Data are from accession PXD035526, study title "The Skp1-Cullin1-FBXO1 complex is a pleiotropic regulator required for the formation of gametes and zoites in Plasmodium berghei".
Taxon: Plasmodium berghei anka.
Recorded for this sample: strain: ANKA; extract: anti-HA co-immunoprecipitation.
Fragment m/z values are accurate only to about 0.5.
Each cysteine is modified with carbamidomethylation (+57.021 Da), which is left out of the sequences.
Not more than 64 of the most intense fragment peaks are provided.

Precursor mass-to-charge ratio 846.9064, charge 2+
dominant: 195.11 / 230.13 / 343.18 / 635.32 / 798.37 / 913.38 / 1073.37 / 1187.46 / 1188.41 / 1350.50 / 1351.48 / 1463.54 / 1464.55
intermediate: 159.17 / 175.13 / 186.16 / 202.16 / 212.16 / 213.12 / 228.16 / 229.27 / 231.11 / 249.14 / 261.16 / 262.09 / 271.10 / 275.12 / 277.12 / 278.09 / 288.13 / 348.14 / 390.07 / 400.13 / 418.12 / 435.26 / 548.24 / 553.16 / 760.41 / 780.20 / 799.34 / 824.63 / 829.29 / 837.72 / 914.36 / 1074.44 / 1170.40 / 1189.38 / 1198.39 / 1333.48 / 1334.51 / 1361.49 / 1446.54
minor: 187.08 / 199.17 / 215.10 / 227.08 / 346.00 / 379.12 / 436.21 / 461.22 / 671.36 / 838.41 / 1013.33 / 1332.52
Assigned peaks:
  175.13 y1 +R
  288.13 y2 +L
  435.26 y3 +F
  548.24 y4 +L
  635.32 y5 +S
  798.37 y6 +Y
  913.38 y7 +D
  1073.37 y8 +C
  1187.46 y9 +N
  1350.50 y10 +Y
  1463.54 y11 +L
  230.13 b2 +TQ
  343.18 b3 +L
  780.20 b6 +YNC
  271.10 y2-NH3
  418.12 y3-NH3
  1170.40 y9-NH3
  1332.52 y10-H2O
  1333.48 y10-NH3
  1446.54 y11-NH3
  212.16 b2-H2O
  202.16 a2
  837.72 precursor-H2O++
  436.21 y3 isotope
  799.34 y6 isotope
  914.36 y7 isotope
  1074.44 y8 isotope
  1188.41 y9 isotope
  1334.51 y10-NH3 isotope
  1351.48 y10 isotope
  1464.55 y11 isotope
Sequence: TQLYNCDYSLFLR (confidence 0.99)
Calculated mass: 1691.7977 Da; Mass error: +0.3 ppm; Intensity explained: 78%; Residues the ladder does not order: T1-Q2